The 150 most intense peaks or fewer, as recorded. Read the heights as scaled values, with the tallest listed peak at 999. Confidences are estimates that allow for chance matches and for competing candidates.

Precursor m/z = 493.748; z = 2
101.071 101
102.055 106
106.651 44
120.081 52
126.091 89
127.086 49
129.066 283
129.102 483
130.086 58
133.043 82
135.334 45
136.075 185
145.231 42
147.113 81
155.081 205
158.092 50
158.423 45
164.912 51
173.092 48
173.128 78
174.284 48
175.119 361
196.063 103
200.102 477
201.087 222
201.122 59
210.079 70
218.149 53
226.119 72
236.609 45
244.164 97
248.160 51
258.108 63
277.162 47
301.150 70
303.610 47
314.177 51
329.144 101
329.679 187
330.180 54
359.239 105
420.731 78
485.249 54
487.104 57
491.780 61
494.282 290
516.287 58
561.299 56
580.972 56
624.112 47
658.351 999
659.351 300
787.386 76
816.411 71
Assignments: 658.35 y6; 200.10 b3; 175.12 y1; 659.35 y6 isotope; 129.07 b2; 201.09 AE internal; 329.68 y6(2+); 102.06 imm. E; 359.24 y3; 329.14 b4; 101.07 a2; 787.39 y7; 301.15 a4; 258.11 GAE internal; 561.30 y5; 330.18 y6(2+) isotope; 158.09 y1-17; 173.09 AE-28 internal
Likeliest peptide: AGAEPSDAIR
Certainty: 99%
Elemental formula: C40H67N13O16
Calculated monoisotopic mass: 985.4829 Da
Bond coverage: 6 of 9
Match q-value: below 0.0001
Organism: Mus musculus
Neutral mass: 985.481 Da
Residues whose order the peaks leave open: A1-G2, S6-D7, A8-I9

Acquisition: Organism of origin: Mus musculus. The sample: strain: E14 embryonic stem cells; material: nuclear extract; genotype: endogenous N-terminal FLAG-HA-tagged Kat6b; treatment: FLAG affinity purification, bait KAT6B; extract: anti-FLAG pull-down eluate, in-gel trypsin digest. Enzyme used for proteolysis: trypsin. Instrument used: Orbitrap Fusion Lumos. Fragmentation used: HCD.